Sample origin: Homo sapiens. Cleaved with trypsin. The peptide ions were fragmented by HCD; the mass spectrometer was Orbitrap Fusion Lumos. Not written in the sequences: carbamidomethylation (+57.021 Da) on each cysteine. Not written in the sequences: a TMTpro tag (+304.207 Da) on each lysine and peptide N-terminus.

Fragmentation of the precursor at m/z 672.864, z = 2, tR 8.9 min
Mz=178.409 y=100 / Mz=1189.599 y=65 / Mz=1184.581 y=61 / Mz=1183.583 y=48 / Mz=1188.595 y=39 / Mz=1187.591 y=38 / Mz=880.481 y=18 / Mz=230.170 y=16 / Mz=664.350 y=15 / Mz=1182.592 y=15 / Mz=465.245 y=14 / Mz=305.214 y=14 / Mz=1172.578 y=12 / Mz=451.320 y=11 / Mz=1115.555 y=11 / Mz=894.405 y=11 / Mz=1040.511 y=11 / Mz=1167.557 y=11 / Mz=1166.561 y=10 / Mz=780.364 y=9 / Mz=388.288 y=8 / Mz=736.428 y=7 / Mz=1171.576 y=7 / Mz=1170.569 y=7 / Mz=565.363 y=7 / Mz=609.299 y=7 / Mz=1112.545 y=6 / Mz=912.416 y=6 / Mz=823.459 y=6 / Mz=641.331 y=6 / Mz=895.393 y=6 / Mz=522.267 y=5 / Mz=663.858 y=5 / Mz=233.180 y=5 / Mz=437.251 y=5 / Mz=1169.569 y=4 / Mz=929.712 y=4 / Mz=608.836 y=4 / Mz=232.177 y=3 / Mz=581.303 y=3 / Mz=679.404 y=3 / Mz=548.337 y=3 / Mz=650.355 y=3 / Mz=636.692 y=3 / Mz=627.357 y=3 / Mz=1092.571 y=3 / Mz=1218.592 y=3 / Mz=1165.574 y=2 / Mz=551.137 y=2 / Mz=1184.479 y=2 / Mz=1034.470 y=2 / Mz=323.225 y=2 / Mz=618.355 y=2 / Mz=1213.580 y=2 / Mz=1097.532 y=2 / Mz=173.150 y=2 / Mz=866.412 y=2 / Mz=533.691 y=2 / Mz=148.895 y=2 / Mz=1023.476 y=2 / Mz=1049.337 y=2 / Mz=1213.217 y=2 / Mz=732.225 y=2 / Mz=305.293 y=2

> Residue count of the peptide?
A total of 7 residues.

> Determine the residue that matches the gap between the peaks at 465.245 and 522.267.
The match is glycine (G): gap 57.022, residue mass 57.021.

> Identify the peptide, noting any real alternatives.
CGSGNNK [confident, 99%]

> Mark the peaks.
{"whole tag": 305.21, "a1": 437.25, "y1": 451.32, "b1": 465.25, "b2": 522.27, "y2-NH3": 548.34, "y2": 565.36, "a3": 581.30, "b3": 609.30, "precursor-H2O(2+)": 663.86, "precursor-NH3(2+)": 664.35, "y3": 679.40, "y4": 736.43, "b5": 780.36, "y5": 823.46, "a6": 866.41, "y6": 880.48, "b6": 894.41}

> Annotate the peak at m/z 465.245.
The identity of the m/z 465.245 peak is b1: the first residue (C), charge 1+.

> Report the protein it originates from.
26S proteasome non-ATPase regulatory subunit 1 (PSMD1, Q99460), residues 591 to 597.

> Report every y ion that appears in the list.
y1, y2, y3, y4, y5 and y6.